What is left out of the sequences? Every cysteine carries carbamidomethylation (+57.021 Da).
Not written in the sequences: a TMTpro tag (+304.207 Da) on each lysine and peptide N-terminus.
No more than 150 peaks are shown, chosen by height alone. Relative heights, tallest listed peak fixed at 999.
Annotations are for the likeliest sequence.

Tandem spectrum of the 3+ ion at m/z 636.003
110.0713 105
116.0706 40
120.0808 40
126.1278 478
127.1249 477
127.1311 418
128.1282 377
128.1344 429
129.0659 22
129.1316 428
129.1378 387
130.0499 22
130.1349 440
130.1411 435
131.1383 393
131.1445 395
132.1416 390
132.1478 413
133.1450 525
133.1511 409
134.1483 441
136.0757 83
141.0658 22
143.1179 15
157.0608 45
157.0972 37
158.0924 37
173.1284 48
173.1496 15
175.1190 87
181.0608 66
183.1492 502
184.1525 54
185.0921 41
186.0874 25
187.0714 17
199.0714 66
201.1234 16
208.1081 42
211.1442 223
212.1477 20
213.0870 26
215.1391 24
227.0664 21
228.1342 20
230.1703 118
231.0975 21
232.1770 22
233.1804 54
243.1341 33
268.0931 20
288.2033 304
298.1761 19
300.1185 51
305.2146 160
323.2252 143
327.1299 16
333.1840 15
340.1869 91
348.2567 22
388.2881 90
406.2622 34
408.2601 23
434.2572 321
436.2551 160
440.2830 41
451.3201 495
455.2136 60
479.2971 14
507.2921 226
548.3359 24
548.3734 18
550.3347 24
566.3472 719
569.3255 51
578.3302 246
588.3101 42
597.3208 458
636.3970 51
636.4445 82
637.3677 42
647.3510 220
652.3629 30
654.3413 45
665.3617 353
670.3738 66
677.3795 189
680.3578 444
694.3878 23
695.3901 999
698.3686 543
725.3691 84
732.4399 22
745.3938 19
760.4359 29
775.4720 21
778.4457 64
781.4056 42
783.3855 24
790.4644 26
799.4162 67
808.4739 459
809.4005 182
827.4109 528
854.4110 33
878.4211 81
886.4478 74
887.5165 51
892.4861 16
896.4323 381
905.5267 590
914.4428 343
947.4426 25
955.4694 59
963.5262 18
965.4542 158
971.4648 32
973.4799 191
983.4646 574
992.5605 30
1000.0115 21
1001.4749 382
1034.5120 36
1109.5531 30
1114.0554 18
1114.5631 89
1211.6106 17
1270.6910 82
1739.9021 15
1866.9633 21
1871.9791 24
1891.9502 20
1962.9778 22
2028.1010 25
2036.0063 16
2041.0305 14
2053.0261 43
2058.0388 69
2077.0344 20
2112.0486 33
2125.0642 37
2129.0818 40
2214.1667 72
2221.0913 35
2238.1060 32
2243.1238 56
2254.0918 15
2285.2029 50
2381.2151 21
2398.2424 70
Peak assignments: reporter (126.1278), reporter (127.1249), reporter (127.1311), reporter (128.1282), reporter (128.1344), reporter (129.1316), reporter (129.1378), reporter (130.1349), reporter (130.1411), reporter (131.1383), reporter (131.1445), reporter (132.1416), reporter (132.1478), reporter (133.1450), reporter (133.1511), reporter (134.1483), immonium Y (136.0757), internal SP-CO (157.0972), internal PL-CO (183.1492), internal PL-CO isotope (184.1525), internal SP (185.0921), internal PL (211.1442), internal PL isotope (212.1477), internal TE-H2O (213.0870), internal LE-CO (215.1391), internal TE (231.0975), internal LE (243.1341), internal SPL (298.1761), whole tag (305.2146), internal PLE (340.1869), a1 (406.2622), b1 (434.2572), y1 (451.3201), internal PLED (455.2136), y2-H2O (548.3359), y2 (566.3472), a2 (569.3255), b2 (597.3208), a3 (670.3738), y3-H2O (677.3795), b3-H2O (680.3578), y3 (695.3901), b3 (698.3686), y4-H2O (790.4644), a4 (799.4162), y4 (808.4739), b4-H2O (809.4005), b4 (827.4109), a5 (886.4478), y5-H2O (887.5165), b5-H2O (896.4323), y5 (905.5267), b5 (914.4428), a6 (973.4799), b6-H2O (983.4646), y6 (992.5605), b6 (1001.4749), b8 (1211.6106)
Matches:
* EYTESSPLEDK (confidence 99%)
Share of listed intensity explained: 77%
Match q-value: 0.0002
Stretches of unproven order: none

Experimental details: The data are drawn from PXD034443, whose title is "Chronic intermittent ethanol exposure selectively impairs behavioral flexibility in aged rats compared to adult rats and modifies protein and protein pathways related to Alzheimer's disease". Sample: Rattus norvegicus. Sample details: material: hippocampus; time: young adult (8 weeks old at start); tmt mix: ethanol gavage and water gavage rats; fraction: 12. The digestion used trypsin. Instrument of acquisition: Q Exactive HF.